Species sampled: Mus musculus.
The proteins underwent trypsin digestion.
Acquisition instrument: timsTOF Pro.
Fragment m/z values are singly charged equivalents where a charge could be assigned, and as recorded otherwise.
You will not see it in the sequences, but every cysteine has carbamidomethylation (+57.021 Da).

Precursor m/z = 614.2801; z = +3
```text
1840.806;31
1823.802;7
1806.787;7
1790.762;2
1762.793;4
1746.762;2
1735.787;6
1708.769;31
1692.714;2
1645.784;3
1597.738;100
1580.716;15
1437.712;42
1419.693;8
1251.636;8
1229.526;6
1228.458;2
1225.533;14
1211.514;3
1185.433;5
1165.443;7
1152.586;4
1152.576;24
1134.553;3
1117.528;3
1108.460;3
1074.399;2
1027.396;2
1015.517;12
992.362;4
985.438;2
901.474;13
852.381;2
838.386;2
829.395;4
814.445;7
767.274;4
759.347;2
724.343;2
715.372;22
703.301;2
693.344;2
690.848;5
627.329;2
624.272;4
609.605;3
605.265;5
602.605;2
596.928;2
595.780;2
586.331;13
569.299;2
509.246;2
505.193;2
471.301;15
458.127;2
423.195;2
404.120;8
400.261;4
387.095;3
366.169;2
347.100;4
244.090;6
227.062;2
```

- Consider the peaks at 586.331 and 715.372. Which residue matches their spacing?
  The separation is 129.041, consistent with glutamate (E) at residue mass 129.043.

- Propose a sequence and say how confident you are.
  DQCGEVHNSVEDAKPR
Conf.: 0.99

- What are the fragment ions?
  227.062: b2-NH3+; 244.090: b2+; 347.100: internal CGE; 387.095: b3-NH3+; 400.261: y3+; 404.120: b3+; 423.195: internal GEVH; 471.301: y4+; 505.193: b9-H2O++; 569.299: y5-NH3+; 586.331: y5+; 690.848: y12++; 715.372: y6+; 814.445: y7+; 901.474: y8+; 1015.517: y9+; 1027.396: b9+; 1108.460: b10-H2O+; 1134.553: y10-H2O+; 1152.576: y10+; 1251.636: y11+; 1419.693: y13-H2O+; 1437.712: y13+; 1580.716: y14-NH3+; 1597.738: y14+; 1708.769: y15-NH3+